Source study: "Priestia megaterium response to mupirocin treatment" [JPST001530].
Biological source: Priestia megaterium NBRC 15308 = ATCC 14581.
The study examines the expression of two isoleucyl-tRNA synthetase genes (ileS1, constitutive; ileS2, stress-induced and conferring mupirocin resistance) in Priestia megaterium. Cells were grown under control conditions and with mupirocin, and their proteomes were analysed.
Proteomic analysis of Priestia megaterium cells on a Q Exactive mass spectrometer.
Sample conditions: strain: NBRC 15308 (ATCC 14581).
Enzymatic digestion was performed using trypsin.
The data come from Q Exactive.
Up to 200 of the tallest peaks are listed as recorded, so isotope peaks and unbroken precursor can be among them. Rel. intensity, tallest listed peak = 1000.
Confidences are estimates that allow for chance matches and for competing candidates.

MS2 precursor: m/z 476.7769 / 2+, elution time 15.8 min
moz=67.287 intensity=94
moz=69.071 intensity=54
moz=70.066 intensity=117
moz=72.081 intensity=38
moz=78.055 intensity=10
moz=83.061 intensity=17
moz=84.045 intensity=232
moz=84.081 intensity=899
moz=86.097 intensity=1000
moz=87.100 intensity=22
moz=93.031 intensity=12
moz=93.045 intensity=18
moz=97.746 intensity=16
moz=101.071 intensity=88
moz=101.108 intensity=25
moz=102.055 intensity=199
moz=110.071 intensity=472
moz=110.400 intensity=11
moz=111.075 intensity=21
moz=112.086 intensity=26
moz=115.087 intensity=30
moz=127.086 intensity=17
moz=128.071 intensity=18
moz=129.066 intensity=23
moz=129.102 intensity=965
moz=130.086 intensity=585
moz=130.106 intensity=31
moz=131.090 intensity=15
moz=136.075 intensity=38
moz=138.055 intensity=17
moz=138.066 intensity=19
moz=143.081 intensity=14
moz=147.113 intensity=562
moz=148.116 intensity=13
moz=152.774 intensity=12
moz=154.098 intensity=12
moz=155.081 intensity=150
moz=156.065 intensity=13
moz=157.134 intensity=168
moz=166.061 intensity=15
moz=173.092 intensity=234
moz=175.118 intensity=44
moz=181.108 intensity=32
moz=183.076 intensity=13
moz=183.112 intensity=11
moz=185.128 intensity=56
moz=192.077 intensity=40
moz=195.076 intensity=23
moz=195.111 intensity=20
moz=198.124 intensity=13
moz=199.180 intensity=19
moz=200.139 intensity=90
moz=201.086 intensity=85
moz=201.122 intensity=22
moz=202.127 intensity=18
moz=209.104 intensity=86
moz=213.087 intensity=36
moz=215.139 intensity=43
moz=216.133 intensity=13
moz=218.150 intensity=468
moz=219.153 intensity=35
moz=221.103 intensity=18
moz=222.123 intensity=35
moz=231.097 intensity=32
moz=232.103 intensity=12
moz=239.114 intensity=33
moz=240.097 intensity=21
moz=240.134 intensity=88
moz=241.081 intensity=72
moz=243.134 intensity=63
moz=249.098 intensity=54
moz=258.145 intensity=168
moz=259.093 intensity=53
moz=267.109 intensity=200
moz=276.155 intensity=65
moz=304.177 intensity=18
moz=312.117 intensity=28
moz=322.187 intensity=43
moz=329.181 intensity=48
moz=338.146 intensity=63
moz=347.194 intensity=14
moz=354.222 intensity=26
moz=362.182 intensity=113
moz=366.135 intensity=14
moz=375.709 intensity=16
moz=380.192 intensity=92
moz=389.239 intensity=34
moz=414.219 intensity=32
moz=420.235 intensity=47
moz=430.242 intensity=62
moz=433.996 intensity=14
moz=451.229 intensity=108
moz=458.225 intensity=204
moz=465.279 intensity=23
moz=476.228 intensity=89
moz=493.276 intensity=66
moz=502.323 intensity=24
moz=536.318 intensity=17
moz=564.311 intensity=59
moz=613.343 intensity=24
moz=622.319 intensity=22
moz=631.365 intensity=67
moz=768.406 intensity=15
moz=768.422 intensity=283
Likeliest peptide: IAHEIIEK
Certainty: firm
Modified residues: none | Calculated mass: 951.5389 Da | Intensity explained: 65% | Species: Priestia megaterium | Observed mass: 951.539 Da | Order not shown by the fragments: none
Annotation:
84.045 immonium E-H2O
84.081 immonium K-NH3
86.097 immonium L/I
87.100 immonium L/I M+1
101.108 immonium K
102.055 immonium E
110.071 immonium H
111.075 immonium H M+1
129.102 y1-H2O
130.086 y1-NH3
130.106 y1-H2O M+1
131.090 y1-NH3 M+1
147.113 y1
148.116 y1 M+1
157.134 a2
185.128 b2
258.145 y2-H2O
276.155 y2
304.177 b3-H2O
322.187 b3
338.146 int AHE
362.182 int HEI-H2O
375.709 y6-H2O^2+
380.192 int HEI
389.239 y3
420.235 y7^2+
451.229 b4
493.276 int HEII
502.323 y4
536.318 a5
564.311 b5
631.365 y5
768.422 y6